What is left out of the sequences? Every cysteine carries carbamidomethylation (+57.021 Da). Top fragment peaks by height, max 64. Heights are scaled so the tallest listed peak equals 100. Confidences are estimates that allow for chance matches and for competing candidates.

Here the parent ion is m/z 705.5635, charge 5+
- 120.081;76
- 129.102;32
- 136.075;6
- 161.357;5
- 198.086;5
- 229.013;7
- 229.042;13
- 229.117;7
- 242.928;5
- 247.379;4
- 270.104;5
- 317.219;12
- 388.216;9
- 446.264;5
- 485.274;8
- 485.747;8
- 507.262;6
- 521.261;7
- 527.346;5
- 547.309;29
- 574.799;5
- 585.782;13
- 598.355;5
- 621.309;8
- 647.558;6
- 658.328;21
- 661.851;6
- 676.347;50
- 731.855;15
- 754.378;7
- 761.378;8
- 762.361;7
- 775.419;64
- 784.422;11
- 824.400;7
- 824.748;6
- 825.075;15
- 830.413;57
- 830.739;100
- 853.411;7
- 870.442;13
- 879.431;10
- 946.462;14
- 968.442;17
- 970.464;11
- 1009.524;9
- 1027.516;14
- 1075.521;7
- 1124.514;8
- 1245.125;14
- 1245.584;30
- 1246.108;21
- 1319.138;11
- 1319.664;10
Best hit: KLNELADQDFPLHPRENDQLDFIVETEGLK
Posterior probability: 90%
Alternatives: none close
Mods: none
Elemental formula: C156H243N41O52
Monoisotopic mass: 3522.7631 Da
Share of listed intensity explained: 52%
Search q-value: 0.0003
Source protein: Tripartite motif-containing protein 2 (TRIM2, Q9C040)
Protein's organism: Homo sapiens
Neutral mass: 3522.781 Da
Order not fixed by the main ion series: K1-E4, A6-D7, Q8-D9, F10-H13, P14-N17, D18-Q19, L20-D21, G28-K30
Matched peaks:
immonium F: 120.081
y7: 775.419
b21+++: 830.413
y6: 676.347
y1-H2O: 129.102
y5: 547.309
y6-H2O: 658.328
b9: 1027.516
b21++: 1245.125
y3: 317.219
b7: 784.422
b22+++: 879.431
y7++: 388.216
b17++: 1009.524
b13++: 761.378
b4: 485.274
b19+++: 754.378
internal LD: 229.117
b5: 598.355
y4: 446.264

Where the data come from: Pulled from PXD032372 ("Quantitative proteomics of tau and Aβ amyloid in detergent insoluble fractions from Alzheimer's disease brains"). The sample comes from Homo sapiens. Sample details: material: frontal cortex; clinical group: Alzheimer's disease. Protease for the digest: Lys-N. The measurements used Orbitrap Eclipse as the mass spectrometer and HCD for fragmentation.